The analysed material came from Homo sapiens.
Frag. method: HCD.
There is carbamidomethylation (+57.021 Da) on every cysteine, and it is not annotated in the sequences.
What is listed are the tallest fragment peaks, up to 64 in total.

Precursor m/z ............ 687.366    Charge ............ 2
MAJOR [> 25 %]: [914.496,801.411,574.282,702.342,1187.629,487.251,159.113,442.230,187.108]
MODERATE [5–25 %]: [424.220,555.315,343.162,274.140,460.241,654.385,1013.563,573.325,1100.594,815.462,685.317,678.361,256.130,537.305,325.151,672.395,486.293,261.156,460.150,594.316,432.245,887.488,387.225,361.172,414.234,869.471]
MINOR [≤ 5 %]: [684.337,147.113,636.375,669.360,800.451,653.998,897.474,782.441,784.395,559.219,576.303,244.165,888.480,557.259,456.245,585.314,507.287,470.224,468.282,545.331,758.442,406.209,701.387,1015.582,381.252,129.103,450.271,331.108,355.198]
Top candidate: SVSSVLVQSPENK [very strong]
PTMs: none
Elemental formula: C58H100N16O22
Monoisotopic mass: 1372.7198 Da
Intensity explained: 86%
Peak assignments:
m/z 129.10: y1-H2O
m/z 147.11: y1
m/z 159.11: a2
m/z 187.11: b2
m/z 256.13: b3-H2O
m/z 261.16: y2
m/z 274.14: b3
m/z 343.16: b4-H2O
m/z 361.17: b4
m/z 387.23: internal SSVL
m/z 432.25: a5
m/z 442.23: b5-H2O
m/z 460.24: b5
m/z 470.22: y4-NH3
m/z 487.25: y4
m/z 507.29: y9++
m/z 545.33: a6
m/z 555.32: b6-H2O
m/z 557.26: y5-NH3
m/z 573.33: b6
m/z 574.28: y5
m/z 585.31: y11-H2O++
m/z 594.32: y11++
m/z 654.39: b7-H2O
m/z 672.40: b7
m/z 678.36: prec-H2O++
m/z 684.34: y6-H2O
m/z 685.32: y6-NH3
m/z 702.34: y6
m/z 782.44: b8-H2O
m/z 800.45: b8
m/z 801.41: y7
m/z 869.47: b9-H2O
m/z 887.49: b9
m/z 897.47: y8-NH3
m/z 914.50: y8
m/z 1013.56: y9
m/z 1100.59: y10
m/z 1187.63: y11